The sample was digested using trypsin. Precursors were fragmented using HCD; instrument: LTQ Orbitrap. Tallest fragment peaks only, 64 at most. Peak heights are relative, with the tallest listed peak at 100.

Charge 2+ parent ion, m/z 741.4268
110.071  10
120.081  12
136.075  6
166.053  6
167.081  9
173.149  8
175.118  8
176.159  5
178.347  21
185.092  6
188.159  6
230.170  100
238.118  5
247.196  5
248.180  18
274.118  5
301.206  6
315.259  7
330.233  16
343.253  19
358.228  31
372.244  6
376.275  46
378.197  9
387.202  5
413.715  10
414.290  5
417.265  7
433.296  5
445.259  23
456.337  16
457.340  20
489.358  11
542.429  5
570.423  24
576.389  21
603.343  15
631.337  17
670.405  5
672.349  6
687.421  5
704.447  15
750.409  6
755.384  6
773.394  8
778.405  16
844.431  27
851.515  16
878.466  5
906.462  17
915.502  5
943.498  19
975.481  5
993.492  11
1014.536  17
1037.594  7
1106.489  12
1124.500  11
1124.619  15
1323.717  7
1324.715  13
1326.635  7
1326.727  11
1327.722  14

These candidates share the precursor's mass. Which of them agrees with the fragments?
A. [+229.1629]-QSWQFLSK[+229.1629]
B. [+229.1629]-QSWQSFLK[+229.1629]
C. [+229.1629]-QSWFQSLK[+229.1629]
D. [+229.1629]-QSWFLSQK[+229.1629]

C: [+229.1629]-QSWFQSLK[+229.1629]. The b and y ions that match come to 9 for A, 9 for B, 13 for C and 9 for D.

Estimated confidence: 99%
Peak annotations: 120.081: imm F, 230.170: tag ion, 330.233: a1, 358.228: b1, 376.275: y1, 417.265: a2, 445.259: b2, 489.358: y2, 576.389: y3, 603.343: a3, 631.337: b3, 687.421: y4-NH3, 704.447: y4, 750.409: a4, 778.405: b4, 851.515: y5, 878.466: a5, 906.462: b5, 975.481: b6-H2O, 993.492: b6, 1037.594: y6, 1124.619: y7